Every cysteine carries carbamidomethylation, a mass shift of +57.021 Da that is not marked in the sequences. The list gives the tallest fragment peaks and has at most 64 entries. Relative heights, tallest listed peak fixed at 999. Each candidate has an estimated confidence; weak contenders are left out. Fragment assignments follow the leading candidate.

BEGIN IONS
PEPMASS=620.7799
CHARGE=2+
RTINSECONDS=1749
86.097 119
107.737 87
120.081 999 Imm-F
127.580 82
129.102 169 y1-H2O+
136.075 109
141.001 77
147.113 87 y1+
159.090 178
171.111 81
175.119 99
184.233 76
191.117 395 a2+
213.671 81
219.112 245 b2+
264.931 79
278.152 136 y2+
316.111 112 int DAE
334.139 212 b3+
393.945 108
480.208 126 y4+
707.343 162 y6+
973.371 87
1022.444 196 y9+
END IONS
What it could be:
  FADAEVQSDMK: 99%
PTMs: none
Molecular formula: C52H81N13O20S
Mass error: +0.9 ppm
Cleavages seen: 6 of 10
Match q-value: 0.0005
Protein: Endoplasmic reticulum chaperone BIP (ASPBRDRAFT_54786, A0A1L9UND1)
Location: 76-86
Order not fixed by the main ion series: F1-A2, A4-E5, V6-Q7, S8-D9

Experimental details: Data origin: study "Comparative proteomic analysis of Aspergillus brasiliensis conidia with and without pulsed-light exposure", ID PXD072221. The sample under study is from Aspergillus brasiliensis CBS 101740. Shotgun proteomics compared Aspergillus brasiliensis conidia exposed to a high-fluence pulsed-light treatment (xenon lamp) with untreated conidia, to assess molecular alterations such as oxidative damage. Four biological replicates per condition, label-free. Sample conditions: strain: CBS 101740; material: conidia; treatment: pulsed light; dose: 1.24 J/cm2. Proteins were cut into peptides with trypsin. Source instrument: Q Exactive HF.